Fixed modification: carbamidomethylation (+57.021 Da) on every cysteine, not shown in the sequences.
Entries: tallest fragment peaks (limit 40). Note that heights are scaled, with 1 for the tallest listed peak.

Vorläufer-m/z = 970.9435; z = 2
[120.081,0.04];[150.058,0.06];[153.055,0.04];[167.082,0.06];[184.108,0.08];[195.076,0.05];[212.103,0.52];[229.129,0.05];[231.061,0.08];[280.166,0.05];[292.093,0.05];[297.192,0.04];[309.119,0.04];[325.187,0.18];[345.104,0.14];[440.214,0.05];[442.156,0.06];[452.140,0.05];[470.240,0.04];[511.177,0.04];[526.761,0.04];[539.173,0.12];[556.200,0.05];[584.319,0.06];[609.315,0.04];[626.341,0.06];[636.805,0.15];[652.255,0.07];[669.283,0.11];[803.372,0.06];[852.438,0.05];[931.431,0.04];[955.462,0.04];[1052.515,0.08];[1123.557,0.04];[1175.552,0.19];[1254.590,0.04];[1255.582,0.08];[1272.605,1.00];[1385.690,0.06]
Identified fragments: y1 +M 150.058 | y7 803.372 | y8 +Q 931.431 | y10 +PF 1175.552 | y11 +P 1272.605 | y11^2 636.805 | y12 +L 1385.690 | b2 +DD 231.061 | b3 +N 345.104 | b4 +P 442.156 | b5 +N 556.200 | b6 +L 669.283 | y11-H2O 1254.590 | y11-NH3 1255.582 | b5-NH3 539.173 | b6-NH3 652.255 | NP-CO internal 184.108 | NP internal 212.103 | PNL internal 325.187 | PPFQ internal 470.240 | PPFQR internal 626.341 | immonium F 120.081
Best hit: DDNPNLPPFQRPEAEAM
ID confidence: 99%
Next best: none in contention
PTMs: none
Chemical formula: C83H125N23O29S
Monoisotopic mass: 1939.8734 Da
Mass error: -0.5 ppm
Intensity explained: 79%
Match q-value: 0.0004
Neutral mass: 1939.872 Da
Termini: one end was not made by the enzyme
Residues the ladder does not order: P8-F9, R11-A16

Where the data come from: Derived from Rattus norvegicus. Conditions of this sample: method: nanoLC-MS/MS, data-dependent acquisition, label-free. Cleavage enzyme: trypsin.